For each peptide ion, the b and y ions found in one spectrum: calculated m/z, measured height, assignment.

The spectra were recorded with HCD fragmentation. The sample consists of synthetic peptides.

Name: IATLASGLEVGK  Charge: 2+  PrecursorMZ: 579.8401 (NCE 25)
760.420 = 100 <y8>
689.383 = 63 <y7>
974.552 = 60 <y10>
185.128 = 43 <b2>
286.176 = 34 <b3>
873.504 = 32 <y9>
602.351 = 24 <y6>
1045.589 = 19 <y11>
487.779 = 15 <y10^2+>
204.134 = 14 <y2>
303.203 = 9 <y3>
399.260 = 8 <b4>
470.297 = 7 <b5>
432.245 = 5 <y4>
545.329 = 4 <y5>
437.256 = 3 <y9^2+>
147.113 = 2 <y1>
523.298 = 2 <y11^2+>
557.329 = 2 <b6>
856.477 = 2 <b9>
955.546 = 2 <b10>

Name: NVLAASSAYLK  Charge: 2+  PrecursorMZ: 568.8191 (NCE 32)
214.119 = 100 <b2>
810.436 = 85 <y8>
923.520 = 80 <y9>
739.398 = 55 <y7>
327.203 = 46 <b3>
147.113 = 24 <y1>
668.361 = 24 <y6>
398.240 = 10 <b4>
260.197 = 9 <y2>

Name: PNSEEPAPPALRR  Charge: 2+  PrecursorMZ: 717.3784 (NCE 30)
877.537 = 100 <y8>
439.272 = 92 <y8^2+>
557.220 = 87 <b5>
175.119 = 55 <y1>
503.793 = 53 <y9^2+>
212.103 = 41 <b2>
611.831 = 34 <y11^2+>
1259.638 = 33 <b12>
428.178 = 32 <b4>
668.852 = 22 <y12^2+>
299.135 = 20 <b3>
725.310 = 19 <b7>
355.227 = 15 <y6^2+>
1006.579 = 15 <y9>
444.304 = 6 <y3>
780.484 = 6 <y7>
1222.654 = 6 <y11>

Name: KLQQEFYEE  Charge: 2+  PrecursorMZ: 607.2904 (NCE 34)
148.060 = 100 <y1>
774.414 = 50 <b6>
627.346 = 38 <b5>
937.478 = 23 <b7>
370.245 = 15 <b3>
277.103 = 14 <y2>
440.166 = 13 <y3>
498.303 = 8 <b4>
242.186 = 7 <b2>
314.177 = 7 <b5^2+>
1066.520 = 7 <b8>

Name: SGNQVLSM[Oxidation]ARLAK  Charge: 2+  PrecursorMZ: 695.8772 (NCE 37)
905.524 = 100 <y8>
387.162 = 71 <b4>
259.104 = 65 <b3>
792.440 = 58 <y7>
147.113 = 33 <y1>
1004.592 = 31 <y9>
145.061 = 29 <b2>
486.231 = 21 <b5>
558.372 = 19 <y5>
705.408 = 10 <y6>
487.335 = 8 <y4>
1132.651 = 8 <y10>
218.150 = 6 <y2>

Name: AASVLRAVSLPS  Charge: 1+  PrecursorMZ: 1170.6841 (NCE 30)
968.589 = 100 <b10>
598.367 = 74 <b6>
1065.641 = 39 <b11>
855.505 = 34 <b9>
329.182 = 24 <b4>
669.404 = 23 <b7>
768.473 = 22 <b8>
442.266 = 16 <b5>
941.578 = 10 <y9>
203.103 = 8 <y2>
729.425 = 8 <y7>
842.509 = 8 <y8>
1028.610 = 8 <y10>

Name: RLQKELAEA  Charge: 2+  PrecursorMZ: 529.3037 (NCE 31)
839.510 = 100 <b7>
484.780 = 83 <b8^2+>
398.251 = 79 <b3>
768.473 = 75 <b6>
655.389 = 71 <b5>
420.259 = 42 <b7^2+>
384.740 = 38 <b6^2+>
526.346 = 38 <b4>
219.098 = 27 <y2>
290.135 = 17 <y3>
328.198 = 15 <b5^2+>
270.192 = 12 <b2>
403.219 = 6 <y4>

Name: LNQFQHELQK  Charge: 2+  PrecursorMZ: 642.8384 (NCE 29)
586.296 = 100 <y9^2+>
929.484 = 79 <y7>
654.357 = 58 <y5>
228.134 = 50 <b2>
147.113 = 45 <y1>
356.193 = 40 <b3>
782.416 = 36 <y6>
897.421 = 35 <b7>
1010.505 = 35 <b8>
1057.542 = 35 <y8>
529.275 = 33 <y8^2+>
517.298 = 30 <y4>
388.255 = 26 <y3>
1138.564 = 24 <b9>
275.171 = 22 <y2>
768.379 = 14 <b6>
503.261 = 12 <b4>
1171.585 = 11 <y9>
569.786 = 10 <b9^2+>
449.214 = 8 <b7^2+>
631.320 = 7 <b5>
465.246 = 5 <y7^2+>
505.756 = 3 <b8^2+>

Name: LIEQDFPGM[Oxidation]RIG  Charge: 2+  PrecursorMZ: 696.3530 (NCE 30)
646.334 = 100 <y6>
227.175 = 42 <b2>
1165.531 = 30 <y10>
793.403 = 29 <y7>
908.429 = 25 <y8>
1036.488 = 18 <y9>
323.671 = 11 <y6^2+>
356.218 = 11 <b3>
549.281 = 10 <y5>
345.224 = 7 <y3>
599.304 = 7 <b5>
397.205 = 3 <y7^2+>
484.277 = 2 <b4>
492.260 = 2 <y4>
518.748 = 2 <y9^2+>
746.372 = 2 <b6>
1278.615 = 2 <y11>
189.123 = 1 <y2>
583.269 = 1 <y10^2+>
602.295 = 1 <b10^2+>

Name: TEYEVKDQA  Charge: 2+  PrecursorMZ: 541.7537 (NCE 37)
231.098 = 100 <b2>
461.235 = 60 <y4>
560.304 = 38 <y5>
689.346 = 14 <y6>
852.410 = 14 <y7>
333.140 = 8 <y3>
394.161 = 8 <b3>
218.114 = 7 <y2>
523.203 = 4 <b4>
865.394 = 1 <b7>

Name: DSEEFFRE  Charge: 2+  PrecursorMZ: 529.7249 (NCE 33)
598.298 = 100 <y4>
727.341 = 86 <y5>
451.230 = 58 <y3>
856.384 = 45 <y6>
203.066 = 26 <b2>
304.162 = 25 <y2>
148.060 = 24 <y1>
332.109 = 8 <b3>
299.653 = 7 <y4^2+>
461.151 = 6 <b4>
943.416 = 2 <y7>

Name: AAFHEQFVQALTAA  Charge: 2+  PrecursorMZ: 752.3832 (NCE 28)
529.756 = 100 <b9^2+>
930.447 = 66 <b8>
1058.505 = 48 <b9>
831.378 = 43 <b7>
465.727 = 33 <b8^2+>
161.092 = 32 <y2>
143.081 = 21 <b2>
684.310 = 20 <b6>
416.193 = 12 <b7^2+>
556.251 = 10 <b5>
672.341 = 9 <b12^2+>
427.209 = 7 <b4>
446.261 = 5 <y5>
565.275 = 4 <b10^2+>
574.320 = 4 <y6>
707.859 = 4 <b13^2+>
1343.674 = 1 <b12>